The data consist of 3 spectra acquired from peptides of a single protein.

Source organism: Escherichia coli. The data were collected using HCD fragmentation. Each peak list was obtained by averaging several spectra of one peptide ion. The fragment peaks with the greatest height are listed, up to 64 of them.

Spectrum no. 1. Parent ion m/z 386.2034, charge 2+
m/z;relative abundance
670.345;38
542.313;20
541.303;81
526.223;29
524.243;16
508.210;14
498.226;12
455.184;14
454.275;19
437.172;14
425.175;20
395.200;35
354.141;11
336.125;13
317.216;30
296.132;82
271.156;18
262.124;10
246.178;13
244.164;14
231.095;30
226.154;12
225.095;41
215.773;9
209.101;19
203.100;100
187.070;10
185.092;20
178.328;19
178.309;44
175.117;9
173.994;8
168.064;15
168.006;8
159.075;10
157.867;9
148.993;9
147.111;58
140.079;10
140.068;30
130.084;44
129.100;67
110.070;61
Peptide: TESHAVK
Match probability: 0.99
Assignments: 147.11 is y1; 246.18 is y2; 317.22 is y3; 454.28 is y4; 541.30 is y5; 271.16 is y5++; 670.35 is y6; 231.10 is b2; 455.18 is b4; 526.22 is b5; 129.10 is y1-H2O; 130.08 is y1-NH3; 437.17 is b4-H2O; 508.21 is b5-H2O; 203.10 is a2; 498.23 is a5; 209.10 is int. HA; 225.10 is int. SH; 296.13 is int. SHA; 336.13 is int. ESH-H2O; 354.14 is int. ESH; 395.20 is int. SHAV; 425.18 is int. ESHA; 110.07 is immonium H; 542.31 is y5 isotope

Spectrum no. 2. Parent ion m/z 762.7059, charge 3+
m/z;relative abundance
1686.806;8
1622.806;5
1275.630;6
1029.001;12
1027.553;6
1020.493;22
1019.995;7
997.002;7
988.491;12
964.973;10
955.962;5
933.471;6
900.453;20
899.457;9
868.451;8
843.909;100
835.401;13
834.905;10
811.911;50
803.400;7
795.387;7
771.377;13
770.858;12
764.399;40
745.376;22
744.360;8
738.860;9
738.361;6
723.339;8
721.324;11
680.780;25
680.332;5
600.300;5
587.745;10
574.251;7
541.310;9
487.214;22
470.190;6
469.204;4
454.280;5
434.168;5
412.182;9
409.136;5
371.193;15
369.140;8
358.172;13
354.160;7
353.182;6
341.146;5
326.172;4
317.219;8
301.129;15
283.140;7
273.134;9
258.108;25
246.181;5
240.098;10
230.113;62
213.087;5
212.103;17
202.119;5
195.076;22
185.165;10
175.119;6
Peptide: TQQEIPNAETM(+15.99)KQTESHAVK
Match probability: 0.99
Assignments: 246.18 is y2; 317.22 is y3; 454.28 is y4; 541.31 is y5; 899.46 is y8; 1027.55 is y9; 1275.63 is y11; 738.36 is y13++; 795.39 is y14++; 1686.81 is y15; 843.91 is y15++; 900.45 is y16++; 964.97 is y17++; 1029.00 is y18++; 230.11 is b2; 358.17 is b3; 487.21 is b4; 600.30 is b5; 1622.81 is y15-CH4SO; 811.91 is y15-CH4SO++; 834.91 is y15-H2O++; 835.40 is y15-NH3++; 868.45 is y16-CH4SO++; 955.96 is y17-H2O++; 997.00 is y18-CH4SO++; 1020.00 is y18-H2O++; 1020.49 is y18-NH3++; 212.10 is b2-H2O; 213.09 is b2-NH3; 341.15 is b3-NH3; 469.20 is b4-H2O; 470.19 is b4-NH3; 202.12 is a2; 240.10 is int. QE-H2O; 258.11 is int. QE; 283.14 is int. PNA; 353.18 is int. QEI-H2O; 371.19 is int. QEI; 412.18 is int. PNAE; 738.86 is y13++ isotope

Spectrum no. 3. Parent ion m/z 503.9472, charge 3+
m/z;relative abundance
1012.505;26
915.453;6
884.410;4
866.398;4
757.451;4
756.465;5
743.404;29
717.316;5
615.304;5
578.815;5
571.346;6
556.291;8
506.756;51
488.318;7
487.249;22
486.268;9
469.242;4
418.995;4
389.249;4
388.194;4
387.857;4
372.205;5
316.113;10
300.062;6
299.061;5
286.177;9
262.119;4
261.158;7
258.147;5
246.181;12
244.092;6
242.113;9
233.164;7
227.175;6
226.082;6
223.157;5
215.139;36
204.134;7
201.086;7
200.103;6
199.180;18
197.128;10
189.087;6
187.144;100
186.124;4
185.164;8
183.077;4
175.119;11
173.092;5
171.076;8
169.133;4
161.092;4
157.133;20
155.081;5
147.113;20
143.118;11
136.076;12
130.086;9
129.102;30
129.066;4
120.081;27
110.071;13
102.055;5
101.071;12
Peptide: TLAIVPGDPDRVEK
Match probability: 0.99
Assignments: 147.11 is y1; 743.40 is y6; 372.21 is y6++; 915.45 is y8; 1012.51 is y9; 506.76 is y9++; 556.29 is y10++; 215.14 is b2; 286.18 is b3; 129.10 is y1-H2O; 130.09 is y1-NH3; 258.15 is y2-H2O; 197.13 is b2-H2O; 187.14 is a2; 155.08 is int. PG; 102.06 is immonium E

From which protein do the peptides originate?
Uridine phosphorylase (udp, P12758).

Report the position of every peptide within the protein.
TLAIVPGDPDRVEK (20-33), TQQEIPNAETMKQTESHAVK (224-243), TESHAVK (237-243).

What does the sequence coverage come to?
13% of the protein: 34 of 253 residues.